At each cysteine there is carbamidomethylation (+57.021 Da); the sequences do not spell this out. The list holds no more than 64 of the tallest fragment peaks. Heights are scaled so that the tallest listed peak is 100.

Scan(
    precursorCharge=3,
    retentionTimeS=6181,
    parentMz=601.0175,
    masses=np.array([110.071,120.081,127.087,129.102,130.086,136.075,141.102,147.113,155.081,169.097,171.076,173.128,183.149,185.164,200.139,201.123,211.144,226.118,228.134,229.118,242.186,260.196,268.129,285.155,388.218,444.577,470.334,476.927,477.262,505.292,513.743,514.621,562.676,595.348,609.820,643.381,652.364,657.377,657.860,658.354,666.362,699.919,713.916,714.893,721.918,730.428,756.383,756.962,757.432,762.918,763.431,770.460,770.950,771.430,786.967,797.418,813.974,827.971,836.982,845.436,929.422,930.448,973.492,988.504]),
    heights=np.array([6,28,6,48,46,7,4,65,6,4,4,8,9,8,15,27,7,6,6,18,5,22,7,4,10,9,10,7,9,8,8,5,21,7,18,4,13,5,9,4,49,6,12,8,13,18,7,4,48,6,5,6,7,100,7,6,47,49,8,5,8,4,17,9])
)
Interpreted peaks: y1 = 147.11, y2 = 260.20, y4 = 470.33, y12²⁺ = 730.43, y13²⁺ = 786.97, y14³⁺ = 562.68, b2 = 229.12, b7 = 797.42, b8²⁺ = 477.26, b10²⁺ = 609.82, b11²⁺ = 666.36, b12²⁺ = 714.89, b13²⁺ = 771.43, b14²⁺ = 827.97, y1-H2O = 129.10, y1-NH3 = 130.09, y2-H2O = 242.19, y12-NH3²⁺ = 721.92, b13-NH3²⁺ = 762.92, a2 = 201.12, prec-NH3³⁺ = 595.35, internal LP-CO = 183.15, internal LP = 211.14, immonium H = 110.07
Candidate peptides:
- DLLPSRDRQHLPLIK (firm, 99%)
PTMs: none
Chemical formula: C80H137N25O22
Mass error: -3.5 ppm
Intensity explained: 59%
Bond coverage: 10 of 14
Order not fixed by the main ion series: P4-D7, Q9-H10

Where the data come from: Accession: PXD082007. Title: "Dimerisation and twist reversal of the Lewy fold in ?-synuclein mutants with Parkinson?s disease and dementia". Sample origin: Homo sapiens. Sample details: material: brain; extract: sarkosyl-insoluble fraction; method: label-free LC-MS/MS, Q Exactive Plus. Protease for the digest: trypsin. Fragmentation technique: HCD.